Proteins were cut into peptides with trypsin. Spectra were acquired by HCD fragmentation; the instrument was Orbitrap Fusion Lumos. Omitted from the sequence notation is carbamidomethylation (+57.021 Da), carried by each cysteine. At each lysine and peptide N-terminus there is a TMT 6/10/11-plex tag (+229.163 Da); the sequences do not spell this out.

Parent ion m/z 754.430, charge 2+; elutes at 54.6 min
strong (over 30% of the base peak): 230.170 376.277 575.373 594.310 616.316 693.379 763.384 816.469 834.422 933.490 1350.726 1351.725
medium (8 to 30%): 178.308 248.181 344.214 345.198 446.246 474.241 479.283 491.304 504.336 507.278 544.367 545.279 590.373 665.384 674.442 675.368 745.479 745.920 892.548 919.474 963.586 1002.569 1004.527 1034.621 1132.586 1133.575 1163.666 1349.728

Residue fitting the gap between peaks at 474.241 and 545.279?
Difference 71.038, in line with alanine (A) (residue mass 71.037).

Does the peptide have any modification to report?
No reportable modification.

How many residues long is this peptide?
Its length is 10 residues.

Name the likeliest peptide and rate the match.
1) DEAAFAVAQK (confidence 99%)

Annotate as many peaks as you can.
[(376.277, "y1 +K"), (504.336, "y2 +Q"), (575.373, "y3 +A"), (674.442, "y4 +V"), (745.479, "y5 +A"), (892.548, "y6 +F"), (963.586, "y7 +A"), (1034.621, "y8 +A"), (1163.666, "y9 +E"), (345.198, "b1 +D"), (474.241, "b2 +E"), (545.279, "b3 +A"), (616.316, "b4 +A"), (763.384, "b5 +F"), (834.422, "b6 +A"), (933.490, "b7 +V"), (1004.527, "b8 +A"), (1132.586, "b9 +Q"), (446.246, "a2"), (745.920, "prec-NH3^2"), (230.170, "tag ion")]
Probably mixed in: NYSVPEVDK/2 at m/z 754.92, with y2 491.304, b2 507.278, y3 590.373, b3 594.310, b4 693.379, y5 816.469, b6 919.474, y7 1002.569, b8 1133.575